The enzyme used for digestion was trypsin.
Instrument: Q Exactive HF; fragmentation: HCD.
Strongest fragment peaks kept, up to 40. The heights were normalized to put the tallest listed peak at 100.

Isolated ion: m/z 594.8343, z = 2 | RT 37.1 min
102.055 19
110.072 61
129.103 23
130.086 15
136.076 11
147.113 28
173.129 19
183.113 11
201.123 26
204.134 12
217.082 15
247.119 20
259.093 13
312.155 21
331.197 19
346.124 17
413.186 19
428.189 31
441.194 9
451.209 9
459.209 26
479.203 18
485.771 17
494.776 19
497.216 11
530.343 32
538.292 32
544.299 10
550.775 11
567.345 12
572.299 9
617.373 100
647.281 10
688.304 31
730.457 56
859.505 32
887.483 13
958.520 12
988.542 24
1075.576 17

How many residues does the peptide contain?
A total of 11 residues.

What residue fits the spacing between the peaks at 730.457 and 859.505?
A difference of 129.048 is observed; it matches glutamate (E), residue mass 129.043.

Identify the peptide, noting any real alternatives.
LSEELSGGRLK
Match probability: 0.99

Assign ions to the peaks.
E immonium (102.055), y1-H2O (129.103), y1-NH3 (130.086), y1 (147.113), a2 (173.129), b2-H2O (183.113), b2 (201.123), int(SE) (217.082), int(EE) (259.093), b3-H2O (312.155), int(SEE) (346.124), b4-H2O (441.194), b4 (459.209), y9-H2O²⁺ (485.771), y9²⁺ (494.776), y5 (530.343), y10²⁺ (538.292), a5 (544.299), b5 (572.299), y6 (617.373), y7 (730.457), y8 (859.505), y9 (988.542), y10 (1075.576)

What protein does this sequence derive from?
Actin-related protein 3 (Actr3, Q99JY9), residues 349 to 359.

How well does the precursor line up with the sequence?
The theoretical m/z is 594.8328, which gives an error of +2.6 ppm.

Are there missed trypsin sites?
1, after R9.

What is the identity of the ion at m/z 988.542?
The ion at m/z 988.542 is y9, corresponding to the last 9 residues (EELSGGRLK), charge 1+.